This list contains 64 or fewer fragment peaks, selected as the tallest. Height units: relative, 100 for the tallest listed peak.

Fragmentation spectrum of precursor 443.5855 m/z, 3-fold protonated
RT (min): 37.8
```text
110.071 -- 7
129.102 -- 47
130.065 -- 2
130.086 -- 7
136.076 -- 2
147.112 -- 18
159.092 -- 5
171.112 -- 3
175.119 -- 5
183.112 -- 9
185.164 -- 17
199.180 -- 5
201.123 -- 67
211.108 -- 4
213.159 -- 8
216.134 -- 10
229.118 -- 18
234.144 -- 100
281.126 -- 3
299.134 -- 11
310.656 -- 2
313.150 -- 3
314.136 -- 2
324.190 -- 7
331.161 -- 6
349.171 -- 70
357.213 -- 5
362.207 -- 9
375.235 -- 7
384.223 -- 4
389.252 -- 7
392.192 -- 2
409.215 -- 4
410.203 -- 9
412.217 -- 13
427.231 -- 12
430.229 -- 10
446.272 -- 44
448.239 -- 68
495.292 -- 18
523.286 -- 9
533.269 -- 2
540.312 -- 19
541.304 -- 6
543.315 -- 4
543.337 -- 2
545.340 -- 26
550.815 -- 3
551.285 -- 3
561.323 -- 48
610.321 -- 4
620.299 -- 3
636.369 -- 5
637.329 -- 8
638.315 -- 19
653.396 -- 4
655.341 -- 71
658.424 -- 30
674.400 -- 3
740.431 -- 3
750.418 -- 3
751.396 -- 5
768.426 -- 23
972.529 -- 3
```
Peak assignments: 175.119 = y1, 561.323 = y4, 674.400 = y5, 972.529 = y8, 550.815 = y9²⁺, 229.118 = b2, 357.213 = b3, 655.341 = b6, 768.426 = b7, 211.108 = b2-H2O, 523.286 = b5-H2O, 637.329 = b6-H2O, 638.315 = b6-NH3, 750.418 = b7-H2O, 751.396 = b7-NH3, 201.123 = a2, 740.431 = a7, 281.126 = PSN-H2O internal, 299.134 = PSN internal, 412.217 = PSNI internal, 427.231 = KPSN internal
Leading candidate: DIKPSNILLC[Carbamidomethyl]R
How sure: very high, 99%
Modified residues: carbamidomethylation on C10
Elemental formula: C57H101N17O17S
Explained intensity: 35%
Bond coverage: 5 of 10
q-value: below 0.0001
Source protein: MEK1 (mek1, A0A8S8ZES9)
Residues: 348-358
Probably co-isolated: EVLVASLR [z=2] - 375.235 = y3, 446.272 = y4, 545.340 = y5, 658.424 = y6

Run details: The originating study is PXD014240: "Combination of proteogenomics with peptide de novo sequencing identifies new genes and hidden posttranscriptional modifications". Organism of origin: Sordaria macrospora. Experimental condition: strain: R19027 (wild type); genotype: wild type; genome: PRJNA391581; material: mycelium; time: 7 days; medium: BMM liquid medium; method: trypsin digestion, pH 8. Proteins were proteolysed with trypsin.